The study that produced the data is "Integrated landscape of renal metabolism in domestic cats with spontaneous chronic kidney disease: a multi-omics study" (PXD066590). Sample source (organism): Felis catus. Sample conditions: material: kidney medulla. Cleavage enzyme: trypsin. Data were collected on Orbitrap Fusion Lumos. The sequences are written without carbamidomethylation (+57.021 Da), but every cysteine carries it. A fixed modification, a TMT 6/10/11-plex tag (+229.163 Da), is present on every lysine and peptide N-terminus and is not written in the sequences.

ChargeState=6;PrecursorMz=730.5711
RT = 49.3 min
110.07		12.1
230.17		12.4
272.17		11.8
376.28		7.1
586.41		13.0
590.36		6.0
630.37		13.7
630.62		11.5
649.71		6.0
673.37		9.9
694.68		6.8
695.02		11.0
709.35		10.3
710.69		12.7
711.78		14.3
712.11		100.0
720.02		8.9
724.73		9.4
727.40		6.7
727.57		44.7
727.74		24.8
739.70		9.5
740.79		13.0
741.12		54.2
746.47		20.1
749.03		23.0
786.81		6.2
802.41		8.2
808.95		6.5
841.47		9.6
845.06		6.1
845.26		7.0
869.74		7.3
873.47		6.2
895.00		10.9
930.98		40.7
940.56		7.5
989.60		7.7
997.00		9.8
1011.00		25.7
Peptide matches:
* SLENETLNKEEDCHSPTSKPPKPEQPLK [90%]
Modifications: only the fixed ones | Share of listed intensity explained: 68% | Bonds covered: 12 of 27
Peaks accounted for:
y13^3 712.11
y14^3 741.12
p-H2O^6 727.57
b12^2 930.98
b13^2 1011.00
p-NH3^6 727.74
b15^3 749.03
y9^2 746.47
y3 586.41
whole tag 230.17
Imm-H 110.07
b4 673.37
b14^3 720.02
b5 802.41
y6 940.56
y1 376.28
b10^2 808.95
b11^2 873.47
y15^3 786.81